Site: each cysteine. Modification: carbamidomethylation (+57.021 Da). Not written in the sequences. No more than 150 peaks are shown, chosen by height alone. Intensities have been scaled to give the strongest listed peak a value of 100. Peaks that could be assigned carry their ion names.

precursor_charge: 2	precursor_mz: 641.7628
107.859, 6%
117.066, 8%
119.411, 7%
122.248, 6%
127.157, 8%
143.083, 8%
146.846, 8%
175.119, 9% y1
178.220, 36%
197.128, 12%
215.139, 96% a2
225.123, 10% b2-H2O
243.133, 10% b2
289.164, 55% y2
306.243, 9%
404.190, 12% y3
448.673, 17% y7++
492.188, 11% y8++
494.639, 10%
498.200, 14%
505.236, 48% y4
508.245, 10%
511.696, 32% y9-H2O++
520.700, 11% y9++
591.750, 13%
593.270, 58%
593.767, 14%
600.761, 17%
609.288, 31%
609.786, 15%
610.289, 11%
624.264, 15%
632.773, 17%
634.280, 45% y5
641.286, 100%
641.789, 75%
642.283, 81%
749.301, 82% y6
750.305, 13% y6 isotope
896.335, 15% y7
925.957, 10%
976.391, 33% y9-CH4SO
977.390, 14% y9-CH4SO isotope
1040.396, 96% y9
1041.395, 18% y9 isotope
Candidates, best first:
* EIGSM(+15.99)DETDNR (95%)
Chemical formula: C48H79N15O24S
Explained intensity: 51%
Bond coverage: 9 of 10
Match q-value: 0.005
Measured neutral mass: 1281.511 Da
Order not fixed by the main ion series: E1-I2

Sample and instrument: The sample: run type: standard; material: synthetic tryptic peptide pool. Measured on Orbitrap Fusion ETD (HCD). Source: synthetic peptides.